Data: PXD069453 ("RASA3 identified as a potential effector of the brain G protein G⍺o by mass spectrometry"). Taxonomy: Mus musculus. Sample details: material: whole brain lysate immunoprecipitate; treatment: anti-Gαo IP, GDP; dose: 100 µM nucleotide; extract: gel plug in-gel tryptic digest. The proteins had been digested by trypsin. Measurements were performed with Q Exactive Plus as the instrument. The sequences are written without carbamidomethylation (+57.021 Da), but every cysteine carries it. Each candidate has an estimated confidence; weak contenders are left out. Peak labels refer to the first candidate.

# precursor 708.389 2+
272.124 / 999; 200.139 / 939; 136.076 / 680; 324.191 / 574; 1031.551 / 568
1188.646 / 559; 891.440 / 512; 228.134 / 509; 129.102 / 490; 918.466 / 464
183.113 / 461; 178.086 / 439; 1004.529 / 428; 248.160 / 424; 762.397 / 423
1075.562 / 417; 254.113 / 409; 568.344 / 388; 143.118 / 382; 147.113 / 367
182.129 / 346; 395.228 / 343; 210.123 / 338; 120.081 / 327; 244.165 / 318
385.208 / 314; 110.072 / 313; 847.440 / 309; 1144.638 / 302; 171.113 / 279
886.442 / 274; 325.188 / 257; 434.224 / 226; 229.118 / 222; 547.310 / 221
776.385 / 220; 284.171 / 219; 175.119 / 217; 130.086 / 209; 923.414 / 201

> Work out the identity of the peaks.
147.113 = y1+, 248.160 = y2+, 434.224 = y4+, 547.310 = y5+, 762.397 = y7+, 891.440 = y8+, 1004.529 = y9+, 1075.562 = y10+, 1188.646 = y11+, 228.134 = b2+, 129.102 = y1-H2O+, 130.086 = y1-NH3+, 210.123 = b2-H2O+, 324.191 = b3-NH3+, 395.228 = b4-NH3+, 200.139 = a2+

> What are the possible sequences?
QVLALQ[+0.9840]SQLADTK, probability 99%

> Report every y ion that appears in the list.
y1, y2, y4, y5, y7, y8, y9, y10 and y11.